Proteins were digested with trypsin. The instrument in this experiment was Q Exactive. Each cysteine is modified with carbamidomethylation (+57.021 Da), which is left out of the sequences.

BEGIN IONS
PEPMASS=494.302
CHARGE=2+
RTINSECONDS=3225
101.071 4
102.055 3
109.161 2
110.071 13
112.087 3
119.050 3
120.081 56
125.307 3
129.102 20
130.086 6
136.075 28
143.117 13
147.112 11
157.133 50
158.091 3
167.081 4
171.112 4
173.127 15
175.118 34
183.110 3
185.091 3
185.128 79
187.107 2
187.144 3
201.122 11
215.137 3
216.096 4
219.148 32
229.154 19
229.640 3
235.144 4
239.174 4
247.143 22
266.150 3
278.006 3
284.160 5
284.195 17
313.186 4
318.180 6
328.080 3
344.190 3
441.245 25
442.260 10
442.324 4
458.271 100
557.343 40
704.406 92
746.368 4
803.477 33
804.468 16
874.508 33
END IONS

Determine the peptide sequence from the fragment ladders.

The precursor sits at m/z 494.302 with charge 2+, so the neutral mass is 986.589 Da.

y series, reading in from the C-terminus, initial value water plus a proton (19.018):
y1 175.118: +156.100 = R
y 458.271: +283.153 = a gap of unknown composition
y 557.343: +99.072 = V
y 704.406: +147.063 = F
y 803.477: +99.071 = V
y 874.508: +71.031 = A
End of the y ladder to MH+: 113.09 = L/I

From the N-terminus, the b series, with one proton (1.007) as its origin:
b2 185.128: +184.121 = a mass that would fit A + L/I
b3 284.195: +99.067 = V

Together the steps give LAVFV<gap 283.153>R, with each open stretch written as its mass. I and L are not distinguished.

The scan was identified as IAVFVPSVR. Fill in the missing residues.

283.153: PSV, 283.153 by calculation
Calculated mass 986.591 Da; observed 986.589 Da.

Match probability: 99%
Annotation: Imm-R-NH3 (112.087); Imm-F (120.081); int. AV-CO (143.117); a_2 (157.133); y_1-NH3 (158.091); int. PS-H2O (167.081); int. AV (171.112); y_1 (175.118); int. PS (185.091); b_2 (185.128); int. SV (187.107); int. VF-CO (219.148); y_4++ (229.640); int. VF (247.143); int. VPS-H2O (266.150); int. VPS (284.160); b_3 (284.195); int. AVF (318.180); y_3-NH3 (344.190); y_4-NH3 (441.245); y_4 (458.271); y_5 (557.343); y_6 (704.406); y_7 (803.477); y_8 (874.508)